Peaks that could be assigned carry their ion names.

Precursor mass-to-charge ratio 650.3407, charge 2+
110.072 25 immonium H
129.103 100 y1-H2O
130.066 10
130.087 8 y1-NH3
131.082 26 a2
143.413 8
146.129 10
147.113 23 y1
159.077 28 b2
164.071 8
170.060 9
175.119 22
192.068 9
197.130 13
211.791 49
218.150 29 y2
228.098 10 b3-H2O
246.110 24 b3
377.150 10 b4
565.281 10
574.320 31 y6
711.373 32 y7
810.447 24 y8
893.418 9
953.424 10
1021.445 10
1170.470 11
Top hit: SASMLVHGIGEAK
Confidence in the match: confident, 99%
Mass error: +1.2 ppm | Matched intensity: 66% | Cleavages seen: 8 of 12 | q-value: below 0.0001 | Organism: Bacillus subtilis | Precursor neutral mass: 1298.667 Da | Order taken from the database: S1-A2, G8-E11

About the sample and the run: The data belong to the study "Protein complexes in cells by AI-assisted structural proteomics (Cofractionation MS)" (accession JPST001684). Source organism: Bacillus subtilis subsp. subtilis str. 168. Proteolysis was carried out with trypsin. Instrument for these spectra: Q Exactive.